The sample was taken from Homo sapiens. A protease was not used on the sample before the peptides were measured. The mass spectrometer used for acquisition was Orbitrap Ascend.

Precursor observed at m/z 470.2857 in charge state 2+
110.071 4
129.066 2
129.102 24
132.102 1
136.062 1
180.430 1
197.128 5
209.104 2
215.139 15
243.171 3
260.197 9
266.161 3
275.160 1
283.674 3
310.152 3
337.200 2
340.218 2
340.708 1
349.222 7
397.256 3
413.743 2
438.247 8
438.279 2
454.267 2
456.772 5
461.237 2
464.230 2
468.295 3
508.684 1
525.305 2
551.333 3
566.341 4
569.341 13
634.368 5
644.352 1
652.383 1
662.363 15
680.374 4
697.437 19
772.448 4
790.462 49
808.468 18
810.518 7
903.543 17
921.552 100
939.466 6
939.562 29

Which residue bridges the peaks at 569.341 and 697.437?
The difference is 128.096, which corresponds to lysine (K), residue mass 128.095.

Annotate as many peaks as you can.
132.102 is y1, 260.197 is y2, 397.256 is y3, 468.295 is y4, 569.341 is y5, 697.437 is y6, 349.222 is y6(2+), 810.518 is y7, 680.374 is b6, 808.468 is b7, 243.171 is y2-NH3, 551.333 is y5-H2O, 340.218 is y6-H2O(2+), 340.708 is y6-NH3(2+), 454.267 is b4-H2O, 525.305 is b5-H2O, 662.363 is b6-H2O, 790.462 is b7-H2O, 215.139 is a2, 652.383 is a6, 939.562 is p, 209.104 is internal AH, 266.161 is internal HK, 310.152 is internal TAH, 337.200 is internal AHK, 438.247 is internal KTAH, 110.071 is Imm-H

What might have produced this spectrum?
EIKTAHKL
ID confidence: confident

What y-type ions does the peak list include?
y1, y2, y3, y4, y5, y6 and y7.

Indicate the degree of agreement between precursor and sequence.
m/z calculated: 470.2847. Resulting error: +2.1 ppm.

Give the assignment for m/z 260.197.
The annotation at m/z 260.197 is y2, which stands for the last 2 residues (KL), charge 1+.